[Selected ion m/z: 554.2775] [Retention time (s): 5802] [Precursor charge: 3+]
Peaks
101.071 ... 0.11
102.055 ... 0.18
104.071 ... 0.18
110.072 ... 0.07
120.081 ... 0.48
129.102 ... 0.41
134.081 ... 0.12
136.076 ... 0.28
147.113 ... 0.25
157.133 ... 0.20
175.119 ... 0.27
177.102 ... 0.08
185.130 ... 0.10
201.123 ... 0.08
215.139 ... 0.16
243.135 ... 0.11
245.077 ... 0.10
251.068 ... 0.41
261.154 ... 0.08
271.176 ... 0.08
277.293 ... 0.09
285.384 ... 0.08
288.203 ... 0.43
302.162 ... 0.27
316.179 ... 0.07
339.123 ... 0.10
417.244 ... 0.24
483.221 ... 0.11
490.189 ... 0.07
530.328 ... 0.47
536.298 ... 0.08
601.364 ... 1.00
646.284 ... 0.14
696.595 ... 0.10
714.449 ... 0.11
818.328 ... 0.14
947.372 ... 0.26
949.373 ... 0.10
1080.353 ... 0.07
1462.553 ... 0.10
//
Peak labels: 175.119: y1, 288.203: y2, 417.244: y3, 530.328: y4, 601.364: y5, 714.449: y6, 483.221: b4, 646.284: b5, 818.328: b7, 947.372: b8, 271.176: y2-NH3, 129.102: a1, 157.133: int. IA-CO, 185.130: int. IA, 215.139: int. EI-CO, 243.135: int. EI, 245.077: int. DE, 490.189: int. PDNY, 102.055: immonium E, 136.076: immonium Y
Leading candidate: (+57.02)-VPDNYGDEIAIELR
Assignment confidence: more likely than not
Could also be: VPD(+57.02)NYGDEIAIELR [less likely]
Same sequence; the site is what is uncertain.
Observed mass: 1659.811 Da

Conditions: The origin of the sample is Homo sapiens. Cleavage enzyme: trypsin. Acquired on Q Exactive HF with HCD.